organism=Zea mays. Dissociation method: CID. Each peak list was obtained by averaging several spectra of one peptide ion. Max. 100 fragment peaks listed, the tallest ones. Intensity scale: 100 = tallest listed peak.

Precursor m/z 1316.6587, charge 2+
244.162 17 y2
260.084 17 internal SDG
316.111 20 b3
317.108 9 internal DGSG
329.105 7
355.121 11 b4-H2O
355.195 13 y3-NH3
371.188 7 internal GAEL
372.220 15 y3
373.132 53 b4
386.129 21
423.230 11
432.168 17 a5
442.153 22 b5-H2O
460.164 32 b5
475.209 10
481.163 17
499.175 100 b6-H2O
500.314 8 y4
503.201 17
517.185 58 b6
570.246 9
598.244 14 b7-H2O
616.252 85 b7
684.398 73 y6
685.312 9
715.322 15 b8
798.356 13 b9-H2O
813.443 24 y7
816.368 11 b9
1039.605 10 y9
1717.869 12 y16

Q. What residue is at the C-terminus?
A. K, lysine.

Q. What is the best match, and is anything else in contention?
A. (ac)-ASDGSGVVTVYGSNGAELLEPSKQPK (almost certain)

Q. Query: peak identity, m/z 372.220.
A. m/z 372.220 is labelled y3, which refers to the last 3 residues (QPK), charge 1+.

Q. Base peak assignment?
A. The signal at m/z 499.175 is annotated b6-H2O: the first 6 residues (ASDGSG), charge 1+ after loss of water.

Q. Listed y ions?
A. y2, y3, y4, y6, y7, y9 and y16.